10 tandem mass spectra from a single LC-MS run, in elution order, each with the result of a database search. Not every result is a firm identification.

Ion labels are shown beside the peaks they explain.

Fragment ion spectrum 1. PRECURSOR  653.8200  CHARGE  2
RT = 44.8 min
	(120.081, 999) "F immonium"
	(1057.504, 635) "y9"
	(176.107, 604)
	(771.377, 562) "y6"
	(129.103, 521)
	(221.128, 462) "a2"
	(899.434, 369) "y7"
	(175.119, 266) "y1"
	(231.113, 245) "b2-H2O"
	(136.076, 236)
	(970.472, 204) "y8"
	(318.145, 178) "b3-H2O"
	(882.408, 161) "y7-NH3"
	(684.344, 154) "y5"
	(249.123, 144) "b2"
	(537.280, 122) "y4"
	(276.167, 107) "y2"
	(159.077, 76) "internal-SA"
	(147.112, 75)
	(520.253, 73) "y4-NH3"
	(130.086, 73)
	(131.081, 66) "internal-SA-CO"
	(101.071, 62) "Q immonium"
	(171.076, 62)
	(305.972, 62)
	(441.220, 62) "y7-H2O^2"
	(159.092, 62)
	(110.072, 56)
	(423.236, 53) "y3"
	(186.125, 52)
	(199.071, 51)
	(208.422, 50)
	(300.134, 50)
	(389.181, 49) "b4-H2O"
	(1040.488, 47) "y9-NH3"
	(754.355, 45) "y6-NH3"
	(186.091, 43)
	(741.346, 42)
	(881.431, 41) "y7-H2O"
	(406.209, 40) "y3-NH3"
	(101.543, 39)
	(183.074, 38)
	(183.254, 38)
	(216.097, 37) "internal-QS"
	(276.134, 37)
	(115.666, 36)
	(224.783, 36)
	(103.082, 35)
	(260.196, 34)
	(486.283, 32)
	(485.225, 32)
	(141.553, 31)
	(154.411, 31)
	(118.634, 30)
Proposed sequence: FTSAQSFNFTR as its M+1 isotope (secure)
Modifications: none

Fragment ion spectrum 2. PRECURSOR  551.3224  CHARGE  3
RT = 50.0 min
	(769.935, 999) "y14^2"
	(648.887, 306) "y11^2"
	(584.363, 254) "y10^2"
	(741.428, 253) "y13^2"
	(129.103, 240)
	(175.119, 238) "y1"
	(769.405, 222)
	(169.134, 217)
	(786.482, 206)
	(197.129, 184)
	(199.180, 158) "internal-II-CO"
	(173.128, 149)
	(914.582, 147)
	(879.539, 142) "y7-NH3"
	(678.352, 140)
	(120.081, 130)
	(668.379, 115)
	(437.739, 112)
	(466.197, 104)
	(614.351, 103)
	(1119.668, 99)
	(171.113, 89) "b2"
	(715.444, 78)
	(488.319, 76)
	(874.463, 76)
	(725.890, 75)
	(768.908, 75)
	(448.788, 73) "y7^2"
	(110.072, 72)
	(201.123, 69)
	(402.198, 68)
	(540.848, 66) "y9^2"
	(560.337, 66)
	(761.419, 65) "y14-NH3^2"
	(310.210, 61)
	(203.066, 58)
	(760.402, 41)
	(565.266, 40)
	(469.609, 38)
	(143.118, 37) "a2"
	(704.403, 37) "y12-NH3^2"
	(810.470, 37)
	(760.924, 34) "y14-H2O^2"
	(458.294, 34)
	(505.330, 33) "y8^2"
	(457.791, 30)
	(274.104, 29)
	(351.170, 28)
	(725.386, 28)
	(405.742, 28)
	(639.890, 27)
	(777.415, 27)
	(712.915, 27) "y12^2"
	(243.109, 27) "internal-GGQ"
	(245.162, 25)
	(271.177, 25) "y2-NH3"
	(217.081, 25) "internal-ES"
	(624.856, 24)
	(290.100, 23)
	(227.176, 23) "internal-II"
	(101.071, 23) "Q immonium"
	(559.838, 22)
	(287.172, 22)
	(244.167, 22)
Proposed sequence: IGGQESALPLREIIR (secure)
Modifications: none

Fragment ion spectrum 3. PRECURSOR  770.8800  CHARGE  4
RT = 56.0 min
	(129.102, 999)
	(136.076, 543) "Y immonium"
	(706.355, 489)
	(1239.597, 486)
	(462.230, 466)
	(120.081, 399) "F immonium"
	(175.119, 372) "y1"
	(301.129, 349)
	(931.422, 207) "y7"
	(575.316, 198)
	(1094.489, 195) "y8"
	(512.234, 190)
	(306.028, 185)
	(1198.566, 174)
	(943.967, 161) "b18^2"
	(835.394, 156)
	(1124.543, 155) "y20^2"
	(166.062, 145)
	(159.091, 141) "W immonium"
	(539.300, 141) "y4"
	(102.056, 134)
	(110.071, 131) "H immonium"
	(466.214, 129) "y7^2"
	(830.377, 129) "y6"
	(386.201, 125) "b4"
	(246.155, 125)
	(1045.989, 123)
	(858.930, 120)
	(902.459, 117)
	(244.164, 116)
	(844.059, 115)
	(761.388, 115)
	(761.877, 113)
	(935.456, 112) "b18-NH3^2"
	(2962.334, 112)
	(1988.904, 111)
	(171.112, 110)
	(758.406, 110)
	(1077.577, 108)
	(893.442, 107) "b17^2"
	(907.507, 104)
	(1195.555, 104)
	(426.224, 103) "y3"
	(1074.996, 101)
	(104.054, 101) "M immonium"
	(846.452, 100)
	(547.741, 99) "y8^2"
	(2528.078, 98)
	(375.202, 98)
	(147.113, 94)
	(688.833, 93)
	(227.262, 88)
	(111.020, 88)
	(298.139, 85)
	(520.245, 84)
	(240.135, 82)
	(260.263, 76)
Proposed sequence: KAADWLFSADVSRPPGSTVYTC[Carbamidomethyl]MLNHR as its M+1 isotope (probable)
Modifications: carbamidomethylation on C22

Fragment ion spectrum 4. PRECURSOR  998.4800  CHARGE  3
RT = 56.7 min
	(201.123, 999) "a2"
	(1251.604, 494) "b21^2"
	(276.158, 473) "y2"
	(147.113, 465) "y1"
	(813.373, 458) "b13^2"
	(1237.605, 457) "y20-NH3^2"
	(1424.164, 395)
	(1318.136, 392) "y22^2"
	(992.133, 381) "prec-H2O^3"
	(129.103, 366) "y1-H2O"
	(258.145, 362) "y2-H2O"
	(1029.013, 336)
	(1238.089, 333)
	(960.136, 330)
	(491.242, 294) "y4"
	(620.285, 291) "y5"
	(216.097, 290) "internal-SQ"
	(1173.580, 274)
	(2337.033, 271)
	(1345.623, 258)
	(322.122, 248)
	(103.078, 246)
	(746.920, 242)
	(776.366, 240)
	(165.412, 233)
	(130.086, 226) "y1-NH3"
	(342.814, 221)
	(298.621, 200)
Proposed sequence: DLEGSYYLRQERDGLLFGPYESQEK as its M+1 isotope (probable)
Modifications: none

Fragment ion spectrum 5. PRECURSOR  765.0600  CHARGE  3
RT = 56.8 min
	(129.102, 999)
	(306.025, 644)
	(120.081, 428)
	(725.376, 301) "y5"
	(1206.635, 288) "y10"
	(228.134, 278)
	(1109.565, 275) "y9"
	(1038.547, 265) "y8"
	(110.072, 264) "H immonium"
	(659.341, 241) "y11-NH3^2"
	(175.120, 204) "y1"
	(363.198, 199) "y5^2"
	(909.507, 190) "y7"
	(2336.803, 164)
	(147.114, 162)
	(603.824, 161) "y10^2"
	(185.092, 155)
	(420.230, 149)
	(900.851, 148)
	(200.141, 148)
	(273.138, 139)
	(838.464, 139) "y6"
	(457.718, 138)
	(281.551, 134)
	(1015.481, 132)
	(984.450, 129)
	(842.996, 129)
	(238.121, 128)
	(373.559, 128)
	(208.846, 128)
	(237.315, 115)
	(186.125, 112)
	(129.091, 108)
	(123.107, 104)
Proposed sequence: ETAKINWDQPAEAIHNWIR as its M+1 isotope (probable)
Modifications: none

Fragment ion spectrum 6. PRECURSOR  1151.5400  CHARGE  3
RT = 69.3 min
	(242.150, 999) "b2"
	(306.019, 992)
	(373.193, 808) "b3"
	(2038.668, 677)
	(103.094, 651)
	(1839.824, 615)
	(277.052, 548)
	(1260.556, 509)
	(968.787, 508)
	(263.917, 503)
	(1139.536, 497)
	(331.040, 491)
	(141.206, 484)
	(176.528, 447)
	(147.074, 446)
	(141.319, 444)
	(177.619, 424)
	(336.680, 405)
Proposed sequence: IQMMQLQSTDPYLDDFYYQNYFEKLEK as its M+2 isotope (outside chance)

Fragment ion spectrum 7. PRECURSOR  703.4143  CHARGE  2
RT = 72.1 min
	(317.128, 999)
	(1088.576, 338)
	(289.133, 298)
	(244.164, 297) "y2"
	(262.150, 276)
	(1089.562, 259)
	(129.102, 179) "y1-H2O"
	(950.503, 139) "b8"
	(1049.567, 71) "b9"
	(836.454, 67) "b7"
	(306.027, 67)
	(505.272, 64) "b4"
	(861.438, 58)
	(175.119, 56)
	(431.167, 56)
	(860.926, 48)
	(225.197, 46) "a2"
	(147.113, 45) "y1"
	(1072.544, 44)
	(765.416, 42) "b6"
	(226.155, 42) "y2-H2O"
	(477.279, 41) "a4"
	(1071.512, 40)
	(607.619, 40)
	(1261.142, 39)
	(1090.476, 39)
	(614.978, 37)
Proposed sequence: [Delta:H(2)C(2)]-LLDHLFANVIPK (probable)
Modifications: an acetaldehyde adduct on the N-terminus

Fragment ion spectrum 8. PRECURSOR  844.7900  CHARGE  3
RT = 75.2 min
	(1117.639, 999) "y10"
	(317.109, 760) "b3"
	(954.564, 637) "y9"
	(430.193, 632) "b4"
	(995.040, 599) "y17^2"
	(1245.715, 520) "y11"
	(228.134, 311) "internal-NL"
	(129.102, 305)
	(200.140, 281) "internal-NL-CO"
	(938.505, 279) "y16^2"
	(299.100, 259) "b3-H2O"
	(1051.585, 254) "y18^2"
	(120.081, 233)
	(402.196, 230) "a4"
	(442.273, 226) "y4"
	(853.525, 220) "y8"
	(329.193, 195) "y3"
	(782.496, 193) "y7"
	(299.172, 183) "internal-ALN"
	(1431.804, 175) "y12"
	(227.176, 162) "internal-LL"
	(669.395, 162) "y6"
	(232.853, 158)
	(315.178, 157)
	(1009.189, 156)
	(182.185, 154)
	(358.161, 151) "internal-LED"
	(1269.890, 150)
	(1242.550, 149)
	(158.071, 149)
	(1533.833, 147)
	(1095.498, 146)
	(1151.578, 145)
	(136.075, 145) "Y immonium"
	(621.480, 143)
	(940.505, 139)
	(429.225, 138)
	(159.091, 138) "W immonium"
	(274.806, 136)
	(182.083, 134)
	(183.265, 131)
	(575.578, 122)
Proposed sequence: DSNLLLEDVTWKYTALNLIGPR as its M+1 isotope (secure)
Modifications: none

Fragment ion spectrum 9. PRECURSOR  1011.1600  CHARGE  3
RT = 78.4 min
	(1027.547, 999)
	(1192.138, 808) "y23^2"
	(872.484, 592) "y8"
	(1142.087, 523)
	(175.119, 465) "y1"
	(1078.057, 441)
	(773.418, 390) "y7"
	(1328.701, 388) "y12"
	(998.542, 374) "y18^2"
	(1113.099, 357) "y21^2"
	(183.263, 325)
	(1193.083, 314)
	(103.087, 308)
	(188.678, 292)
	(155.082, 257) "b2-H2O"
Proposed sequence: ATEDC[Carbamidomethyl]ATGATGPELEAKVEEVVLEAIGDR as its M+1 isotope (probable)
Modifications: carbamidomethylation on C5

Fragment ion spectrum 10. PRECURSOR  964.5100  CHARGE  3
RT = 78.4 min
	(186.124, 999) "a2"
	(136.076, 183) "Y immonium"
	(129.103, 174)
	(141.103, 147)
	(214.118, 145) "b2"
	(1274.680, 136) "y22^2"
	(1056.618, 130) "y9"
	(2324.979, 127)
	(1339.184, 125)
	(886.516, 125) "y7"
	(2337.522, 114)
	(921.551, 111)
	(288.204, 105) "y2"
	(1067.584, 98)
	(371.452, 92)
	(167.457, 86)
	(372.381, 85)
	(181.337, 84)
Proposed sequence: NVEGQDMLYQSLKLTNGIWVLAELR as its M+1 isotope (uncertain)

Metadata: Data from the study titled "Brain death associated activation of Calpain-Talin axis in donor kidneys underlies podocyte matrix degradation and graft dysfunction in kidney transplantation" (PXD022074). The analysed material came from Homo sapiens. Protein digestion was performed with trypsin. Run on Q Exactive HF.